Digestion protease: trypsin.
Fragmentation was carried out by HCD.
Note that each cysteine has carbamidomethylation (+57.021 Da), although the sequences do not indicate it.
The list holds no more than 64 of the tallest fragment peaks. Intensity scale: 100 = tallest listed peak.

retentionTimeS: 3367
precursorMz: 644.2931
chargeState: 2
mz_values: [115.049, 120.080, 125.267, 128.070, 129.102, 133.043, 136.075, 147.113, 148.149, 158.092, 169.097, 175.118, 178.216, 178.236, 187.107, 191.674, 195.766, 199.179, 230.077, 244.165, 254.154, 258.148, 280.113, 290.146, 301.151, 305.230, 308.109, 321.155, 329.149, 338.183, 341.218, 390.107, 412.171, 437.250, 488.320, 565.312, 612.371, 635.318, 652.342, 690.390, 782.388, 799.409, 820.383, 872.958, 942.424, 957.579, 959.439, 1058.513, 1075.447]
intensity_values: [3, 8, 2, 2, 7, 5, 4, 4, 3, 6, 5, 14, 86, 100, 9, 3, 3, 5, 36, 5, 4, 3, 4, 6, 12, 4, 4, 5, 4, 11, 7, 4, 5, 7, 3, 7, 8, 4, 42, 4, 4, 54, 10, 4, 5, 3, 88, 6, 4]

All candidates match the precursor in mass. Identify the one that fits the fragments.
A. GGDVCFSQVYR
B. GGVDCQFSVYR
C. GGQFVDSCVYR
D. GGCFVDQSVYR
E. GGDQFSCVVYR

Candidate A, GGDVCFSQVYR. b and y ions matched: 11 for A, 7 for B, 4 for C, 5 for D and 6 for E.

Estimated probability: 99%
Marked peaks: b2 (115.049), Imm-F (120.080), Imm-C(cam) (133.043), Imm-Y (136.075), y1-NH3 (158.092), y1 (175.118), b3 (230.077), a4 (301.151), y2-NH3 (321.155), b4 (329.149), y2 (338.183), y3 (437.250), y4 (565.312), y5-NH3 (635.318), y5 (652.342), y6-NH3 (782.388), y6 (799.409), y7-NH3 (942.424), y7 (959.439), y8 (1058.513)